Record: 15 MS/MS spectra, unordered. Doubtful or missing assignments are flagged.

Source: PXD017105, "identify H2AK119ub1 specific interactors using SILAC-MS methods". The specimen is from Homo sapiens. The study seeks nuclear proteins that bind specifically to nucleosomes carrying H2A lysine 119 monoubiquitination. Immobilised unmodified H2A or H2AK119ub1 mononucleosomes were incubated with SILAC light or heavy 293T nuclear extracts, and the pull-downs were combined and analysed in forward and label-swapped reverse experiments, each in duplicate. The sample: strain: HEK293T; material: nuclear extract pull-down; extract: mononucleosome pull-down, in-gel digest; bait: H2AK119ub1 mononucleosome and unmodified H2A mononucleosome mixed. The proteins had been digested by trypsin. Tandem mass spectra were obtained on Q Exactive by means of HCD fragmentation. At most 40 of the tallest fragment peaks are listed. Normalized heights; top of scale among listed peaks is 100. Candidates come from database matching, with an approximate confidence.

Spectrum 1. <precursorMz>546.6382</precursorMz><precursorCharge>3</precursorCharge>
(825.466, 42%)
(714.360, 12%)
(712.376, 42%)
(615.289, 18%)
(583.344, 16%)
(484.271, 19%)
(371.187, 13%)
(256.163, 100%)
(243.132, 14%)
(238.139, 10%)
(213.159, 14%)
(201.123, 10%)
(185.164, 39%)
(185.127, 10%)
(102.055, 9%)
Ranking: {"VIEASDVVLEVLDAR[Label:13C(6)15N(4)]": 0.99}
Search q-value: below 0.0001 | Stretches of unproven order: V1-I2, E3-D6
Annotated peaks:
y_1	185.127
y_2	256.163
y_3	371.187
y_4	484.271
y_5	583.344
y_6	712.376
y_7	825.466
b_2	213.159
b_6	615.289
b_7	714.360
a_2	185.164
internal-IE	243.132
Imm-E	102.055

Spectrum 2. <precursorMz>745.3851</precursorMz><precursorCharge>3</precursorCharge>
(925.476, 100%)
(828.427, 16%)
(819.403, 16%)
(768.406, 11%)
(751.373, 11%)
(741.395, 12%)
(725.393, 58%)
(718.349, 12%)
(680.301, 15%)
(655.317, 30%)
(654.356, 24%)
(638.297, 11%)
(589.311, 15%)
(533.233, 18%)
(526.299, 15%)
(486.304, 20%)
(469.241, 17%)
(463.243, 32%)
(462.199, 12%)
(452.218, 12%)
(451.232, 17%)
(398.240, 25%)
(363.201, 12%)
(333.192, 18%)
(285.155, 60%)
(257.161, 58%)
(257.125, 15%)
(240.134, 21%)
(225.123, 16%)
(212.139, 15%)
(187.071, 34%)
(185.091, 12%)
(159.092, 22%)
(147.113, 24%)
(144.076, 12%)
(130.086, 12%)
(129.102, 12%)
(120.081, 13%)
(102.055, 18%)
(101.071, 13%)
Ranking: {"[Carbamidomethyl]-NIIQQAIDAGEVPSYNAFVK": 0.40, "something else": 0.60}
Annotated peaks:
y_1	147.113
y_6	741.395
y_7	828.427
y_8	925.476
y_8++	463.243
b_2	285.155
b_3	398.240
b_4	526.299
b_5	654.356
b_6	725.393
y_1-H2O	129.102
y_1-NH3	130.086
a_1	144.076
a_2	257.161
internal-PS	185.091
internal-DA	187.071
internal-QQ	257.125
internal-PSYN	462.199
internal-PSYNA	533.233
internal-PSYNAF	680.301
Imm-Q	101.071
Imm-E	102.055
Imm-F	120.081

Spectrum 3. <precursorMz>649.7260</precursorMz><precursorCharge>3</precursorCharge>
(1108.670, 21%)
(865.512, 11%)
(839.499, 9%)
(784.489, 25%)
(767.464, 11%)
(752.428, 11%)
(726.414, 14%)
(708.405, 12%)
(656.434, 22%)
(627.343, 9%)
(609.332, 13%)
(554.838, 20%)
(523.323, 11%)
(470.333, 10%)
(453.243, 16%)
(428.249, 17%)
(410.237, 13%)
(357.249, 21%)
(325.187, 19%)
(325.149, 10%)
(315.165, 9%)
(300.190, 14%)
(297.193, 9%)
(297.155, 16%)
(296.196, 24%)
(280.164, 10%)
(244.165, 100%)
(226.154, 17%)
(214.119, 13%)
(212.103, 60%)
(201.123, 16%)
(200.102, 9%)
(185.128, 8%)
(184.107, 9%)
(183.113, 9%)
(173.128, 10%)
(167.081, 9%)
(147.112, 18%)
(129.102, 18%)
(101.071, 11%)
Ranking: unknown

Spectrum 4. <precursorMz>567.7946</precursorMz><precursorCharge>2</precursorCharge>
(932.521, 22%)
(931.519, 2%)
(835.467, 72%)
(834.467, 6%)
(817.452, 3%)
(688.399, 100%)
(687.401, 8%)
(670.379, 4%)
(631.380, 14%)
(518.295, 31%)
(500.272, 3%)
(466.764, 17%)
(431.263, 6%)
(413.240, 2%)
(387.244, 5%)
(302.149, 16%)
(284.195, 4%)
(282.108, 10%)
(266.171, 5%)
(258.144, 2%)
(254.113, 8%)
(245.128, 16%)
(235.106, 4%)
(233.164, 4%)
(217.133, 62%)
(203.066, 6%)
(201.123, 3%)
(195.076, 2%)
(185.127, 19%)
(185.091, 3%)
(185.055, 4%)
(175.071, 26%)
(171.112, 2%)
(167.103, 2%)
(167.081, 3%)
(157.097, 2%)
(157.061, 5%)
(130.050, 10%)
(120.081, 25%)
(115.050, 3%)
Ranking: {"DSPFGLSFVR[Label:13C(6)15N(4)]": 0.99}
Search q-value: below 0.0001 | Stretches of unproven order: D1-S2
Annotated peaks:
y_1	185.127
y_2	284.195
y_3	431.263
y_4	518.295
y_5	631.380
y_6	688.399
y_7	835.467
y_8	932.521
y_8++	466.764
b_2	203.066
y_7-H2O	817.452
b_2-H2O	185.055
b_3-H2O	282.108
a_2	175.071
internal-SP-CO	157.097
internal-SP-H2O	167.081
internal-GL	171.112
internal-SP	185.091
internal-LS	201.123
internal-PF-CO	217.133
internal-SF	235.106
internal-PF	245.128
internal-GLS	258.144
internal-PFG	302.149
Imm-F	120.081

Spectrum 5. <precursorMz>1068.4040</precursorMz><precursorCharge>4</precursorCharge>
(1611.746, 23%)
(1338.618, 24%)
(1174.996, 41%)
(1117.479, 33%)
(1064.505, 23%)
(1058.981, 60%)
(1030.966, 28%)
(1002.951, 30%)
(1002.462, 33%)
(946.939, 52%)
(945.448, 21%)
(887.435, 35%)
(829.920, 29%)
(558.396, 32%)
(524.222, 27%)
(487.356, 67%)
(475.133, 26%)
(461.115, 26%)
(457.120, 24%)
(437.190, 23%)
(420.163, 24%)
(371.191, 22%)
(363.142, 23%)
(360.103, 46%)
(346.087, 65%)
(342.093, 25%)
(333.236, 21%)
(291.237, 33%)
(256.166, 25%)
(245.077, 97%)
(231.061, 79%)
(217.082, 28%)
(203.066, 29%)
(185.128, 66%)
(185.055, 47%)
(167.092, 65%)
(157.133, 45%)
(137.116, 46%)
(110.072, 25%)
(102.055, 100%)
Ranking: {"LAADEDDDDDDEEDDDEDDDDDDFDDEEAEEK[Label:13C(6)15N(2)]APVK[Label:13C(6)15N(2)]K[Label:13C(6)15N(2)]": 0.90}
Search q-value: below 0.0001 | Stretches of unproven order: L1-A2, E5-E17, F24-K32, P34-V35
Annotated peaks:
y_2	291.237
y_4	487.356
y_5	558.396
y_14++	829.920
y_15++	887.435
y_17++	1002.462
y_19++	1117.479
y_20++	1174.996
b_2	185.128
b_3	256.166
b_4	371.191
y_1-H2O	137.116
a_2	157.133
internal-PVK[Label:13C(6)15N(2)]	333.236
internal-DED-H2O	342.093
internal-DDD	346.087
internal-DED	360.103
internal-DDDD	461.115
internal-DEDD	475.133
Imm-E	102.055

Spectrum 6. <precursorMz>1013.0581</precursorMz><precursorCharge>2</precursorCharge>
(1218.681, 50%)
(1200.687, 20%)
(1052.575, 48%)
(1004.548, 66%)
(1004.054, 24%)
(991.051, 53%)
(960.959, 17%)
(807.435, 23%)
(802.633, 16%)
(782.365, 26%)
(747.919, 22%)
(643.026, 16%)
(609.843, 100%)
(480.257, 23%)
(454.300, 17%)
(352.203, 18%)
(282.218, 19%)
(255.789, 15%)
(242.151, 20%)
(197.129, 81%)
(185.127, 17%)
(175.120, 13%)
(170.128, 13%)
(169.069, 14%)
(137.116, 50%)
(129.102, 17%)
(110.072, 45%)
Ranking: {"ITHQIVDR[Label:13C(6)15N(4)]PGQQTSVIGR[Label:13C(6)15N(4)]": 0.90}
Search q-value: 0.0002 | Stretches of unproven order: I1-H3, I5-D7, P9-S14, V15-I16
Annotated peaks:
y_1	185.127
y_2	242.151
y_4	454.300
y_10	1052.575
y_11	1218.681
y_11++	609.843
b_3	352.203
b_4	480.257
b_7	807.435
y_11-H2O	1200.687
b_2-H2O	197.129
parent-H2O++	1004.054
parent-NH3++	1004.548
Imm-H	110.072

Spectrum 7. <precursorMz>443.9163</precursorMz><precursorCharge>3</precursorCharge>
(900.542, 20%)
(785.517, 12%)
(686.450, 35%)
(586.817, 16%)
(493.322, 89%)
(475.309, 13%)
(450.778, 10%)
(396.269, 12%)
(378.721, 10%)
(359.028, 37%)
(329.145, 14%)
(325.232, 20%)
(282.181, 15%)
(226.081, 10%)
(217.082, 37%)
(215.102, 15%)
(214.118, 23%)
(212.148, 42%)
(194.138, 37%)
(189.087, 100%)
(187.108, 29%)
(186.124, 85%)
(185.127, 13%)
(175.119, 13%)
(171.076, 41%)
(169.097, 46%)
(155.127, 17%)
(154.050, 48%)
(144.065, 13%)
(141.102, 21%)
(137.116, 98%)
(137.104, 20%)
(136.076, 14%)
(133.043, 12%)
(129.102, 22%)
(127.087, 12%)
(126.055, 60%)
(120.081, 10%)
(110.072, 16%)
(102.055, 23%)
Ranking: {"SENVDVGK[Label:13C(6)15N(2)]PALGK[Label:13C(6)15N(2)]": 0.99}
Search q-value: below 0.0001 | Stretches of unproven order: S1-E2, N3-V4, G7-K8
Annotated peaks:
y_1	155.127
y_2	212.148
y_3	325.232
y_4	396.269
y_5	493.322
y_7	686.450
y_8	785.517
y_9	900.542
y_9++	450.778
b_2	217.082
y_1-H2O	137.116
y_2-H2O	194.138
a_2	189.087
internal-PAL	282.181
internal-NVD	329.145
Imm-E	102.055

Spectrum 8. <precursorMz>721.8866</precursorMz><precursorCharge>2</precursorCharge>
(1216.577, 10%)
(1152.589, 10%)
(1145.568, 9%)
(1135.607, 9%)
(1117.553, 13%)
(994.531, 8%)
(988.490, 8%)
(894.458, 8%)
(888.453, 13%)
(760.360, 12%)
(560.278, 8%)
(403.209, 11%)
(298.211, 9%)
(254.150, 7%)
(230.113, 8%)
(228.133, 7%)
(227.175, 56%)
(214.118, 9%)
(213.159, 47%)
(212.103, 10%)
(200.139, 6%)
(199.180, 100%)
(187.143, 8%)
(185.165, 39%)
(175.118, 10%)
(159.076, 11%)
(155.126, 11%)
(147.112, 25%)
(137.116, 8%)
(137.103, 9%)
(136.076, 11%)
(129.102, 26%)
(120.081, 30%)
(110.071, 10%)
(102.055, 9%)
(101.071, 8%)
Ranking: {"LLASANLEEVTM[Oxidation]K[Label:13C(6)15N(2)]": 0.75, "something else": 0.25}
Annotated peaks:
y_1	155.126
y_3	403.209
y_6	760.360
b_2	227.175
b_3	298.211
y_1-H2O	137.116
y_9-CH4SO	994.531
y_11-CH4SO	1152.589
a_2	199.180
internal-ASA-H2O	212.103
internal-ASA	230.113
Imm-E	102.055

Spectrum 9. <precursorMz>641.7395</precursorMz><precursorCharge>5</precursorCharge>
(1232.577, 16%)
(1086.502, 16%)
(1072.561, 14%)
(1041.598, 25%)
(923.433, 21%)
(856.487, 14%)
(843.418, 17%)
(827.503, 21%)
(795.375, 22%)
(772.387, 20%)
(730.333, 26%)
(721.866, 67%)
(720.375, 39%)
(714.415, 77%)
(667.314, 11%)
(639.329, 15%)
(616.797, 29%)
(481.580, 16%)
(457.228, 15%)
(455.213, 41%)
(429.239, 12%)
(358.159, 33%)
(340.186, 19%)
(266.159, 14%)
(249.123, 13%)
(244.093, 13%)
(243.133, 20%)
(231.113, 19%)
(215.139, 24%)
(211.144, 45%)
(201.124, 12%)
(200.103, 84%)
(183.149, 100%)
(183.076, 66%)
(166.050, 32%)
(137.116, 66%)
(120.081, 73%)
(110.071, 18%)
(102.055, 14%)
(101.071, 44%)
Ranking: {"AQPLEDLAGLK[Label:13C(6)15N(2)]ELFQTPIC[Carbamidomethyl]TDK[Label:13C(6)15N(2)]PTTHEK[Label:13C(6)15N(2)]": 0.90}
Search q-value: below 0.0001 | Stretches of unproven order: A1-Q2, P3-Q15, P17-I18, T20-D21, P23-K28
Annotated peaks:
y_6	720.375
y_7	856.487
y_9	1072.561
y_10++	616.797
y_12++	721.866
y_12+++	481.580
y_13++	772.387
b_2	200.103
y_1-H2O	137.116
y_2-H2O	266.159
b_2-NH3	183.076
internal-PLE	340.186
internal-LED	358.159
internal-PLED	455.213
internal-PLEDLA	639.329
Imm-Q	101.071
Imm-E	102.055
Imm-H	110.071
Imm-F	120.081

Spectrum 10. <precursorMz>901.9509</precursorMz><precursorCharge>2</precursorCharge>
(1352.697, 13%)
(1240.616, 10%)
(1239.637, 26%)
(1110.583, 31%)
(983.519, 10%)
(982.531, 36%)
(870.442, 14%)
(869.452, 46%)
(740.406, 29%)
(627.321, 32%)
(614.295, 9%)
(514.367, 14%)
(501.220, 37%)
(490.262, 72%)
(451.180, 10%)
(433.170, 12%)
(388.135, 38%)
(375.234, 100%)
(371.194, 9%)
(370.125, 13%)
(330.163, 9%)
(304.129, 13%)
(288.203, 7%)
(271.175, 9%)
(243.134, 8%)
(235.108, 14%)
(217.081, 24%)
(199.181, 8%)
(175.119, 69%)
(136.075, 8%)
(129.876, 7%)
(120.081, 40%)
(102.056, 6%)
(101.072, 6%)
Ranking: {"FSSELEQIELHN[Deamidated]SIR": 0.99}
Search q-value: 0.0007 | Stretches of unproven order: F1-S2, S3-E4
Annotated peaks:
y_1	175.119
y_2	288.203
y_3	375.234
y_4	490.262
y_5	627.321
y_6	740.406
y_7	869.452
y_8	982.531
y_9	1110.583
y_10	1239.637
b_2	235.108
b_4	451.180
y_2-NH3	271.175
b_3-H2O	304.129
b_4-H2O	433.170
internal-SE	217.081
internal-EL	243.134
internal-LEQ	371.194
Imm-Q	101.072
Imm-E	102.056
Imm-F	120.081

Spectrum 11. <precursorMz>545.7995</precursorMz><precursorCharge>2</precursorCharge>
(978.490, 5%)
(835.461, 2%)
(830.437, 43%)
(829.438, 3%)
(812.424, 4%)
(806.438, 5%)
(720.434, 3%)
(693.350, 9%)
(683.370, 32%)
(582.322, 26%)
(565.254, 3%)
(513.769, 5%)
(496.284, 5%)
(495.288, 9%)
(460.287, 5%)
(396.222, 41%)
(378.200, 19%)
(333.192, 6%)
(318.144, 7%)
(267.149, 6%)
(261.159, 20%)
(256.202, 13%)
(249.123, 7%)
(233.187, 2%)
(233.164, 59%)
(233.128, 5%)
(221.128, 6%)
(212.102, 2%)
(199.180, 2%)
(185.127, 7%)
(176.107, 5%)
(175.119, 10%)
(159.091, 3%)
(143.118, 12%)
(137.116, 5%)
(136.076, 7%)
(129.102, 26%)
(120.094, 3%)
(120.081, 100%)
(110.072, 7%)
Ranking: {"LFFTSVPGGR[Label:13C(6)15N(4)]": 0.99}
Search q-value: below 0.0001 | Stretches of unproven order: L1-F2, P7-G9
Annotated peaks:
y_1	185.127
y_4	396.222
y_5	495.288
y_6	582.322
y_7	683.370
y_8	830.437
b_2	261.159
y_8-H2O	812.424
a_2	233.164
internal-PGG	212.102
internal-FT-CO	221.128
internal-FT	249.123
Imm-F	120.081

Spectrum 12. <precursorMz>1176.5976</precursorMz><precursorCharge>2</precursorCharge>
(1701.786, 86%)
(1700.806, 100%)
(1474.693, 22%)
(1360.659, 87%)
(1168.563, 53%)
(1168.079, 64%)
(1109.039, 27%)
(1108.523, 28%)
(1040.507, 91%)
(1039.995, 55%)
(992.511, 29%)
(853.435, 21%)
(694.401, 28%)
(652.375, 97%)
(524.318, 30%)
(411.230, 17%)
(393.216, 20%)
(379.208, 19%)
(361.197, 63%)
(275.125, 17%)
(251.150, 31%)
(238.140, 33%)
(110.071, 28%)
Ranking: {"K[Label:13C(6)15N(2)]HHLQPENPGPGGAAPSLEQNR[Label:13C(6)15N(4)]": 0.90}
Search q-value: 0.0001 | Stretches of unproven order: P6-E7, P9-A15, P16-R22
Annotated peaks:
y_7	853.435
y_14	1360.659
y_15	1474.693
y_17	1700.806
y_20++	1039.995
y_21++	1108.523
b_3	411.230
b_4	524.318
b_5	652.375
b_8	992.511
b_3-H2O	393.216
parent-NH3++	1168.079
internal-HL	251.150
internal-HH	275.125
internal-HLQ	379.208
Imm-H	110.071

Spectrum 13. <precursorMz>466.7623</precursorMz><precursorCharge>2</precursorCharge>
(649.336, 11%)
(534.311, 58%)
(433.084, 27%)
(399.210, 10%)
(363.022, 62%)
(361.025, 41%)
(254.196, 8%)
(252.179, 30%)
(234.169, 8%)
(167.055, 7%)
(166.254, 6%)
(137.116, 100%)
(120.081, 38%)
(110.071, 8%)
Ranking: {"FK[Label:13C(6)15N(2)]DPNAPK[Label:13C(6)15N(2)]": 0.80, "something else": 0.20}
Annotated peaks:
y_2	252.179
y_5	534.311
y_6	649.336
b_3	399.210
y_1-H2O	137.116
y_2-H2O	234.169
Imm-F	120.081

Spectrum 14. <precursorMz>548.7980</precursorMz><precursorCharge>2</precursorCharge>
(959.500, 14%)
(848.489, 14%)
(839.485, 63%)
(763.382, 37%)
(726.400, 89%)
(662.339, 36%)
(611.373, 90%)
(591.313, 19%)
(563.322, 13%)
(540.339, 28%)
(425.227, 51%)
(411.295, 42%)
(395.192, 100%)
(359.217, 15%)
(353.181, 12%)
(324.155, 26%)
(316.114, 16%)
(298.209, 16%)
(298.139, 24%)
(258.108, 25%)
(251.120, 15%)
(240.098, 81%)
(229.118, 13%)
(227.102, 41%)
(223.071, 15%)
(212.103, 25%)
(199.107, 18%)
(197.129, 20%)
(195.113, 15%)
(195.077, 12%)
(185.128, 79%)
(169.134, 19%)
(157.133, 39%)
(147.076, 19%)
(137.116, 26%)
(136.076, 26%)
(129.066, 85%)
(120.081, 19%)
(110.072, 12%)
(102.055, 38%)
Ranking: {"EQLDAELLR[Label:13C(6)15N(4)]": 0.99}
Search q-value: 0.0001 | Stretches of unproven order: E1-Q2
Annotated peaks:
y_1	185.128
y_2	298.209
y_3	411.295
y_4	540.339
y_5	611.373
y_6	726.400
y_7	839.485
b_2	258.108
b_2-H2O	240.098
b_3-H2O	353.181
a_1	102.055
internal-LD	229.118
internal-DAE	316.114

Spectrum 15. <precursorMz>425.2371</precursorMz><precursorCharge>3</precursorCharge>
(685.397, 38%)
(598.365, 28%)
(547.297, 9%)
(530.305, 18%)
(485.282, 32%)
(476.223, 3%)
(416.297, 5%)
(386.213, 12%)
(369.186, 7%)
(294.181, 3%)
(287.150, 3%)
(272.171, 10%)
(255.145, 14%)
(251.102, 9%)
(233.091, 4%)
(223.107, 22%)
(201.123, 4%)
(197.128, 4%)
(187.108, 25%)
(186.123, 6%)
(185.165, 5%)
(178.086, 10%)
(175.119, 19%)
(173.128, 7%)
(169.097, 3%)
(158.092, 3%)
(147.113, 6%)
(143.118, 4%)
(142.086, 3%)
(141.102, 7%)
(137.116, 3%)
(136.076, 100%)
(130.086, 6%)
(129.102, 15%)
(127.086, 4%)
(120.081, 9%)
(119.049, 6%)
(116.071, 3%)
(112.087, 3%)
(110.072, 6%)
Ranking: {"DVFRD[Carbamidomethyl]PALKR": 0.35, "something else": 0.65}
Annotated peaks:
y_1	175.119
y_3	416.297
y_8++	530.305
y_1-NH3	158.092
a_2	187.108
Imm-R-NH3	112.087
Imm-F	120.081